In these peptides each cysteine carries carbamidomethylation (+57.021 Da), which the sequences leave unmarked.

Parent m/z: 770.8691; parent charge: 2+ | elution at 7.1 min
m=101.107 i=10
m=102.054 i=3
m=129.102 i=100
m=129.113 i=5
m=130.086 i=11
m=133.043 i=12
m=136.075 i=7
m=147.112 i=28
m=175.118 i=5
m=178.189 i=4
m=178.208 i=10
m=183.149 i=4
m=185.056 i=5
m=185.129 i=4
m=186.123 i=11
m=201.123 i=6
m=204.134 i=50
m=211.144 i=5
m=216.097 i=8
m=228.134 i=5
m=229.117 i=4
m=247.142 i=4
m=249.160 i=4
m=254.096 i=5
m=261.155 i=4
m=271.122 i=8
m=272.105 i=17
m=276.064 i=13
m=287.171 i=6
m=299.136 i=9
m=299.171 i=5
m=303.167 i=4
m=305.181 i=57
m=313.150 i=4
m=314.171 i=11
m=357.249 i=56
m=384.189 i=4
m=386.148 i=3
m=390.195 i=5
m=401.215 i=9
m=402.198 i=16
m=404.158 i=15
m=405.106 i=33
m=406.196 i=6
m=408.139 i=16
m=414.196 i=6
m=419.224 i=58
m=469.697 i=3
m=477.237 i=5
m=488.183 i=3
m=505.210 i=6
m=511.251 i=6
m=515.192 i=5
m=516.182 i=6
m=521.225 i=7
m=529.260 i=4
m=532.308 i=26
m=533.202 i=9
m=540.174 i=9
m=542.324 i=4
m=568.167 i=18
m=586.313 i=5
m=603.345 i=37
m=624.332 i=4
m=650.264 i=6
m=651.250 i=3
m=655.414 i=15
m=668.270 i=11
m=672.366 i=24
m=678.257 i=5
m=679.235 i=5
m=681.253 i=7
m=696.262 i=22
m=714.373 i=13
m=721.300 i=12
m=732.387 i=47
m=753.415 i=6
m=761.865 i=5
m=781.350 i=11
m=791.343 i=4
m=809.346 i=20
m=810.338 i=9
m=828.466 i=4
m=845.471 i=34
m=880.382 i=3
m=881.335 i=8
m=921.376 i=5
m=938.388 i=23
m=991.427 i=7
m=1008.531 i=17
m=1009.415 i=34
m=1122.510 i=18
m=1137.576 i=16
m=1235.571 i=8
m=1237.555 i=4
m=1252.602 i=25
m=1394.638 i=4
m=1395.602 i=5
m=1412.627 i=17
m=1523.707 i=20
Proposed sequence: KCDEYIEALNTGK
Certainty: confident, 99%
PTMs: only the fixed ones
Formula: C65H105N17O24S
Precursor mass error: -0.2 ppm
Intensity explained: 73%
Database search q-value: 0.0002
Residues the ladder does not order: none
Fragment annotation:
101.107  a1
102.054  immonium E
129.102  y1-H2O
130.086  y1-NH3
133.043  immonium C(cam)
136.075  immonium Y
147.112  y1
185.129  AL internal
186.123  y2-H2O
204.134  y2
216.097  NT internal
228.134  LN internal
271.122  b2-H2O
272.105  b2-NH3
276.064  CD internal
287.171  y3-H2O
299.171  ALN internal
305.181  y3
314.171  IEA internal
386.148  b3-H2O
401.215  y4-H2O
402.198  y4-NH3
404.158  b3
405.106  CDE internal
406.196  EYI internal
408.139  DEY internal
419.224  y4
469.697  b7²⁺
477.237  YIEA internal
505.210  a4
515.192  b4-H2O
521.225  DEYI internal
532.308  y5
533.202  b4
568.167  CDEY internal
586.313  y6-NH3
603.345  y6
668.270  a5
678.257  b5-H2O
679.235  b5-NH3
696.262  b5
714.373  y7-H2O
732.387  y7
761.865  prec-H2O²⁺
781.350  a6
791.343  b6-H2O
809.346  b6
845.471  y8
938.388  b7
1008.531  y9
1122.510  b9
1137.576  y10
1235.571  y11-NH3
1252.602  y11
1395.602  y12-NH3
1412.627  y12

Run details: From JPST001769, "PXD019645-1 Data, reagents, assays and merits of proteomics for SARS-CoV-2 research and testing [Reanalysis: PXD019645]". Cleavage enzyme: trypsin. Instrument for these spectra: Orbitrap Fusion Lumos.